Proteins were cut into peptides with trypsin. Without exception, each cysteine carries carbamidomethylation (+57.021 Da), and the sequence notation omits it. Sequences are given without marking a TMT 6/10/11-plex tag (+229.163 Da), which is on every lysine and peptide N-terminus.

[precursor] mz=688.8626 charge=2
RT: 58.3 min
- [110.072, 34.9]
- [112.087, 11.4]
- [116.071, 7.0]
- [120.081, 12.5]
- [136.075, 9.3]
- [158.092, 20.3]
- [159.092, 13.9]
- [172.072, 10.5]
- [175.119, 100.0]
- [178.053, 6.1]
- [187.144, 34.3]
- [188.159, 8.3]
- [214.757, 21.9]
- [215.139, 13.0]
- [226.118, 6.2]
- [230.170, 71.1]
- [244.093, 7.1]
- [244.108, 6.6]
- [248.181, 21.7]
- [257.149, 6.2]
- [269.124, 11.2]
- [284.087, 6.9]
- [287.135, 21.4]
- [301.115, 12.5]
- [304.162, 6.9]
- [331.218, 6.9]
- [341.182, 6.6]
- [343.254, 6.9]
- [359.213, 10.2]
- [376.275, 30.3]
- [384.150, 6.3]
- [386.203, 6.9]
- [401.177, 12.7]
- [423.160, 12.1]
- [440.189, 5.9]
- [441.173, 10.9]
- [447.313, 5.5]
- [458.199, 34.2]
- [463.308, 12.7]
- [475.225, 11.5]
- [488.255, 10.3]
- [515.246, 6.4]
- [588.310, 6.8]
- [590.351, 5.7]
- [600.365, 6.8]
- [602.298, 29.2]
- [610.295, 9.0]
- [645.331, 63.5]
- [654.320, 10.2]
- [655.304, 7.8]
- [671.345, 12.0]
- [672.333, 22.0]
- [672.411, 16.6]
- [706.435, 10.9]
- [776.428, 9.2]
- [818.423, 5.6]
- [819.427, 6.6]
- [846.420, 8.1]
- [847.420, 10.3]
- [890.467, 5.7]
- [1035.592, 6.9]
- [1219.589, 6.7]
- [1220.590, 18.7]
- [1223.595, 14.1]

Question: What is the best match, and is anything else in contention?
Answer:
- EENPFLGWR (probable)

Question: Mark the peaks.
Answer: 112.087 imm. R-NH3 | 120.081 imm. F | 158.092 y1-NH3 | 159.092 imm. W | 175.119 y1 | 230.170 tag ion | 331.218 a1 | 359.213 b1 | 488.255 b2 | 602.298 b3 | 818.423 a5 | 846.420 b5

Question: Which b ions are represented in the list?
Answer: b1, b2, b3 and b5.